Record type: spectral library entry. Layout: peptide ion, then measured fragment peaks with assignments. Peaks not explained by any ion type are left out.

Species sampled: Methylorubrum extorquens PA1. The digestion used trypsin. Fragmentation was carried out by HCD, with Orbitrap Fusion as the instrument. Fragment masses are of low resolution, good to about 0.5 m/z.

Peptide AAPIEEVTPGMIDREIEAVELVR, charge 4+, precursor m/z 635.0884
143.1 ... 9 = b2
516.4 ... 12 = y4
576.4 ... 79 = y15+++
607.5 ... 12 = y10++
611.4 ... 8 = b6
665.1 ... 18 = y11++
686.5 ... 15 = y6
710.5 ... 8 = b7
721.7 ... 16 = y12++
787.3 ... 16 = y13++
799.2 ... 7 = y21+++
815.5 ... 47 = y7
816.5 ... 15 = y7 iso1
864.2 ... 100 = y15++
914.7 ... 7 = y16++
1093.5 ... 9 = y19++
Probability: 99%

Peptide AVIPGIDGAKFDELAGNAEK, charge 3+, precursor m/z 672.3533
120.3 ... 4 = Imm-F
129.3 ... 9 = y1-H2O
143.2 ... 15 = a2
147.2 ... 4 = y1
171.2 ... 27 = b2
276.1 ... 4 = y2
284.2 ... 5 = b3
518.4 ... 4 = y5
578.2 ... 50 = y17+++
589.3 ... 7 = y6
615.8 ... 8 = y18+++
675.5 ... 6 = y13++
733.3 ... 5 = y14++
818.1 ... 14 = y16++
857.5 ... 5 = y17-H2O++
866.8 ... 100 = y17++
923.4 ... 14 = y18++
1093.6 ... 8 = y10
1094.5 ... 6 = y10 iso1
Probability: 99%

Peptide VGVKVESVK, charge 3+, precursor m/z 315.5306
129.2 ... 100 = a2 or y1-H2O
147.1 ... 21 = y1
157.0 ... 7 = b2
246.1 ... 4 = y2
298.1 ... 9 = b6-NH3++ or b6-H2O++
333.2 ... 8 = y3
345.4 ... 11 = y6++
444.2 ... 5 = y4-H2O
462.3 ... 7 = y4
543.3 ... 4 = y5-H2O
561.3 ... 15 = y5
Probability: 99%